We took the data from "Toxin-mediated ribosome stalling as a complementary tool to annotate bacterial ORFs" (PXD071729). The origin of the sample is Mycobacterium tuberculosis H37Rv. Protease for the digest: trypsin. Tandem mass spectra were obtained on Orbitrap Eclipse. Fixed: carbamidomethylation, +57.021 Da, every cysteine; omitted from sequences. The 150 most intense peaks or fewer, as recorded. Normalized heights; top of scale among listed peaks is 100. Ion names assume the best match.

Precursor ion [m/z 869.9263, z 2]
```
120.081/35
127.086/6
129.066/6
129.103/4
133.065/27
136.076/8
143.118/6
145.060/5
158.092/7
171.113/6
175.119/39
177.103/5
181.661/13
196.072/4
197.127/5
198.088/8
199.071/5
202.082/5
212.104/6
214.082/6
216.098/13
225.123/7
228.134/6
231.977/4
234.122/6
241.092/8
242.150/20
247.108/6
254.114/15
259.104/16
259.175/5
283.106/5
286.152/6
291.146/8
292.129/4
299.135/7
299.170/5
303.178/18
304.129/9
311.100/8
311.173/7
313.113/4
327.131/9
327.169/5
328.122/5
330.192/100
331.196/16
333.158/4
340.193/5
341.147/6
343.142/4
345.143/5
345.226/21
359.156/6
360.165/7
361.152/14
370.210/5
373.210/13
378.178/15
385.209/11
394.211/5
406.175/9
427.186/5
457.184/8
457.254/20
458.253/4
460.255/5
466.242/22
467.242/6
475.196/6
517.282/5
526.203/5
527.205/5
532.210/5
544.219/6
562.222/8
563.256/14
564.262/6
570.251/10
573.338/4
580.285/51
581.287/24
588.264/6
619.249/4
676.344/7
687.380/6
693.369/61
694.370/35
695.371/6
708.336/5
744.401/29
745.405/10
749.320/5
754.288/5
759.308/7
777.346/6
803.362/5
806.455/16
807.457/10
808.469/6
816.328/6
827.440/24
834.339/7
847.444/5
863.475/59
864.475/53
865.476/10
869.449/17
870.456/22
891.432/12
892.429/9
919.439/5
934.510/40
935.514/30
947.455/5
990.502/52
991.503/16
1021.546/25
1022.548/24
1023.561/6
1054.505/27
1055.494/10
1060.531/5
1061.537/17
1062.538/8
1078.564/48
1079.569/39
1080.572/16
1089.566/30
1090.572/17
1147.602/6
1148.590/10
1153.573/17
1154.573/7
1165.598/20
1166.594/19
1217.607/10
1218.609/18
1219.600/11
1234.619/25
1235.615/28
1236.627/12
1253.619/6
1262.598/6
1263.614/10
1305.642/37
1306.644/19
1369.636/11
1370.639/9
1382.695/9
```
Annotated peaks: [(175.119, "y1"), (345.226, "y3"), (460.255, "y4"), (573.338, "y5"), (687.380, "y6"), (744.401, "y7"), (891.432, "y8"), (1054.505, "y9"), (1153.573, "y10"), (1369.636, "y12"), (129.066, "b2"), (242.150, "b3"), (370.210, "b4"), (158.092, "y1-17"), (827.440, "y8-64"), (990.502, "y9-64"), (1089.566, "y10-64"), (1218.609, "y11-64"), (1305.642, "y12-64"), (136.076, "imm(Y)"), (745.405, "y7+i"), (892.429, "y8+i"), (991.503, "y9-64+i"), (1090.572, "y10-64+i"), (1154.573, "y10+i"), (1306.644, "y12-64+i"), (1370.639, "y12+i")]
Leading candidate: AGIQSEVYM[Oxidation]GNLDAVR, probability 90%
Modified residues: oxidation on M9; Elemental formula: C73H119N21O26S; Calculated monoisotopic mass: 1737.8356 Da; Bond coverage: 12 of 15; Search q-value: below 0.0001; From protein: GDP-mannose 4,6-dehydratase (gmdA, P71790); Location: 206-221; Species: Mycobacterium tuberculosis